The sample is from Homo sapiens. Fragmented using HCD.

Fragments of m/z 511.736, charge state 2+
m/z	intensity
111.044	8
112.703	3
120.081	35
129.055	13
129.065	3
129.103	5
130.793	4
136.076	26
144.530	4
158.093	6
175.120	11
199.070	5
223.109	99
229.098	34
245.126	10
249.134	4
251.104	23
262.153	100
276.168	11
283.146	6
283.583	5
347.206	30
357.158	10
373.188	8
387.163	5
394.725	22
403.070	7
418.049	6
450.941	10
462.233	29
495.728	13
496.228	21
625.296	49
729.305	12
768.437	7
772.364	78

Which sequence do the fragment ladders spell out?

With m/z 511.736 and charge 2+, the precursor has a neutral mass of 1021.457 Da.

y series, read from the C-terminus, starting from water plus a proton (19.018):
y1 175.120: +156.102 = R
y2 276.168: +101.048 = T
y3 347.206: +71.038 = A
y4 462.233: +115.027 = D
y5 625.296: +163.063 = Y
y6 772.364: +147.068 = F
Step from the final y ion to the whole peptide (MH+): 250.10 = maybe S + Y; order not shown

Partial sequence: <gap 250.10>FYDATR.

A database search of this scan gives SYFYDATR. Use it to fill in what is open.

250.10 = SY (calculated 250.095)
Calculated mass 1021.451 Da; observed 1021.457 Da.

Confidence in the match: near certain, 99%
Fragment matches:
* 223.109 = a2
* 772.364 = y6
* 625.296 = y5
* 120.081 = imm F
* 347.206 = y3
* 462.233 = y4
* 136.076 = imm Y
* 251.104 = b2
* 175.120 = y1
* 276.168 = y2
* 158.093 = y1-NH3